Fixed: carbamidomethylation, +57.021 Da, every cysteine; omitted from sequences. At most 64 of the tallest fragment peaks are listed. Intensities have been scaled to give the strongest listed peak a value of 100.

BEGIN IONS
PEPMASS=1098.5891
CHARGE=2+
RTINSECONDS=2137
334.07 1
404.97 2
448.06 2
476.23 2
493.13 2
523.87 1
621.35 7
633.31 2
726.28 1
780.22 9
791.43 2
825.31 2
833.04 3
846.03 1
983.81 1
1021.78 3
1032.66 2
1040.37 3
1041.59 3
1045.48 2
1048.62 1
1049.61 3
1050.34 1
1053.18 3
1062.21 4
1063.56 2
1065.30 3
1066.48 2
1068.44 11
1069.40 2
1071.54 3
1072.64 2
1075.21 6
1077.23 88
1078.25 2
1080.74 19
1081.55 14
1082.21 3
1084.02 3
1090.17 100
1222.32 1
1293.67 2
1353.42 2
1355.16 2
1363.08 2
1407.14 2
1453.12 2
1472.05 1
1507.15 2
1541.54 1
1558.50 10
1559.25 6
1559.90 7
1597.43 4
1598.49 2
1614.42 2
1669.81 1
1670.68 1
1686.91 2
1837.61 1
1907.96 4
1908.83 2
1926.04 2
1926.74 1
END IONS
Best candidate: [Carbamyl]-RAPAAQPPAAAAPSAVGSPAAAPR, probability 0.40
Labelled peaks:
ion	m/z
b6-NH3	621.35
y18²⁺	780.22
b11	1045.48
y12-NH3	1063.56
y12	1080.74
y12 isotope	1081.55

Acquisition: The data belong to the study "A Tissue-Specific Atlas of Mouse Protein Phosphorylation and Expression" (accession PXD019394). Sample origin: Mus musculus. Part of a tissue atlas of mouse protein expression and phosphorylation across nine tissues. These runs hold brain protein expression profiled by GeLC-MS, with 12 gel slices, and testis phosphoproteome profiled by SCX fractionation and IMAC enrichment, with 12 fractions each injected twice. Sample conditions: run type: fraction series; material: testis; extract: phosphopeptides, SCX-IMAC enrichment; fraction: 6. The digest was prepared with trypsin. Instrument = LTQ Orbitrap; fragmentation = CID. Fragment tolerance: 0.5 m/z.